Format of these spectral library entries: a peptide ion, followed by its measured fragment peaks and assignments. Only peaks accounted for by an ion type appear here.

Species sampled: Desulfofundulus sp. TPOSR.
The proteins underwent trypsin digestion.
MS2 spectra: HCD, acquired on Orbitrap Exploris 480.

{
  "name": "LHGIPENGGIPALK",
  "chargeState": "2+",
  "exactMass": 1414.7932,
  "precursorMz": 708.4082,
  "m_z": [995.555, 1139.598, 308.173, 251.151, 428.288, 421.258, 1165.667, 393.261, 570.302, 626.843, 129.103, 110.072, 651.864, 223.156, 988.531, 147.114],
  "rel": [100.0, 81.8, 61.8, 48.7, 46.8, 31.2, 26.9, 24.4, 22.1, 21.7, 21.0, 17.9, 15.9, 11.1, 10.5, 9.8],
  "ion": ["y10", "b12-NH3", "b3", "b2", "y4", "b4", "y12", "a4", "b12-NH3++", "b13-NH3++", "y1-H2O", "Imm-H", "y13++", "a2", "b10", "y1"]
}
Assignment confidence: 0.99

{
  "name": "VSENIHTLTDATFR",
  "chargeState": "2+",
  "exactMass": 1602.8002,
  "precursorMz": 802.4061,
  "m_z": [1061.541, 924.483, 793.898, 357.177, 494.271, 823.433, 175.120, 110.072, 710.348, 793.398, 430.194, 531.273, 680.339, 753.379, 543.284, 752.879, 244.094, 522.270, 781.387, 652.345, 744.370, 609.304, 1043.526, 644.840],
  "rel": [100.0, 82.7, 73.3, 51.4, 39.8, 38.4, 35.1, 30.4, 29.6, 29.0, 26.4, 24.4, 21.9, 20.8, 18.3, 18.2, 17.9, 15.4, 14.5, 14.3, 13.7, 11.8, 11.8, 11.4],
  "ion": ["y9", "y8", "p-NH3++", "int(ENI)", "y4", "y7", "y1", "Imm-H", "y6", "p-H2O++", "b4", "y9++", "b6", "y13++ isotope", "b5", "y13++", "int(EN)", "y9-H2O++", "b7", "a6", "y13-NH3++", "y5", "y9-H2O", "y11++"]
}
Assignment confidence: 0.90

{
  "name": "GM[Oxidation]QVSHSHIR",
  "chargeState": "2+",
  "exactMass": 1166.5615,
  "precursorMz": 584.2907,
  "m_z": [552.291, 736.388, 835.458, 963.515, 649.356, 512.296, 333.125, 175.120, 482.262, 473.751, 101.071, 205.065, 269.126, 473.257, 141.067, 425.268, 575.285, 368.698, 718.378, 288.202, 418.229, 432.188, 555.774],
  "rel": [100.0, 74.4, 33.9, 24.6, 22.0, 21.8, 19.6, 18.7, 18.6, 17.3, 14.1, 13.0, 12.9, 10.3, 8.3, 8.2, 7.3, 6.7, 5.7, 5.4, 4.6, 4.2, 4.1],
  "ion": ["p-CH4SO++", "y6", "y7", "y8", "y5", "y4", "b3", "y1", "y8++", "y8-NH3++", "Imm-Q", "b2", "b3-CH4SO", "y8-H2O++", "b2-CH4SO", "y3", "p-H2O++", "y6++", "y6-H2O", "y2", "y7++", "b4", "y9++"]
}
Assignment confidence: 0.99